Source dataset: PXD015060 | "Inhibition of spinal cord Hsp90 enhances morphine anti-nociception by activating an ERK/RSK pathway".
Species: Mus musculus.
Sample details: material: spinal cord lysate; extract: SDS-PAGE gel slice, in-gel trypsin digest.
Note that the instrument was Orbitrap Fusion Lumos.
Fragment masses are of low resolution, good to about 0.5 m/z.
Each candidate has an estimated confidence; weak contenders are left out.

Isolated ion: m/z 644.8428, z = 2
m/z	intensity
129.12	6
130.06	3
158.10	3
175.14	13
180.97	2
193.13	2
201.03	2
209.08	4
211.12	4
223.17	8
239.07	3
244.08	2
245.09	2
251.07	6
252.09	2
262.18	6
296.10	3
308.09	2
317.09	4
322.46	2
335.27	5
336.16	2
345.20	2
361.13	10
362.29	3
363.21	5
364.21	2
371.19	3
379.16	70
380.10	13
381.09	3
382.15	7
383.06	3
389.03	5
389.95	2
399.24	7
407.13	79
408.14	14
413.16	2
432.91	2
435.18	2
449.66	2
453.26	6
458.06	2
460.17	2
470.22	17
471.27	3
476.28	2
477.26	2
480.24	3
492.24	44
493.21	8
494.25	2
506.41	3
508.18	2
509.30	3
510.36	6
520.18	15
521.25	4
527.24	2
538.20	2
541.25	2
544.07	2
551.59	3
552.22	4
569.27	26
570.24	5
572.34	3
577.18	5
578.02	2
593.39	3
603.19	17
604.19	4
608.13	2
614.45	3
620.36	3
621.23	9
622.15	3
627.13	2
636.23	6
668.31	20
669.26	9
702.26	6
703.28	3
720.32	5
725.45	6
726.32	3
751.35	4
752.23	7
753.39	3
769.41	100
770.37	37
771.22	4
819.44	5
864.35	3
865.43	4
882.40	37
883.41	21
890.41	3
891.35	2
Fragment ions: 175.14 is y1+ +R | 262.18 is y2+ +S | 399.24 is y3+ +H | 470.22 is y4+ +A | 569.27 is y5+ +V | 668.31 is y6+ +V | 769.41 is y7+ +T | 882.40 is y8+ +I | 407.13 is b4+ | 520.18 is b5+ +I | 621.23 is b6+ +T | 720.32 is b7+ +V | 361.13 is b7++ | 819.44 is b8+ +V | 890.41 is b9+ +A | 158.10 is y1-NH3+ | 244.08 is y2-H2O+ | 382.15 is y3-NH3+ | 751.35 is y7-H2O+ | 865.43 is y8-NH3+ | 389.03 is b4-H2O+ | 603.19 is b6-H2O+ | 379.16 is a4+ | 492.24 is a5+ | 389.95 is b4-H2O+ isotope | 408.14 is b4+ isotope | 471.27 is y4+ isotope | 521.25 is b5+ isotope | 570.24 is y5+ isotope | 622.15 is b6+ isotope | 669.26 is y6+ isotope | 770.37 is y7+ isotope | 883.41 is y8+ isotope
Candidates:
1) (-17.03)-QGTHITVVAHSR	0.99
Calculated mass: 1287.6684 Da
Precursor error: +2.1 ppm
From protein: Pyruvate dehydrogenase E1 component subunit beta, mitochondrial (Pdhb, Q9D051)
Residues: 233-244
Protein's organism: Mus musculus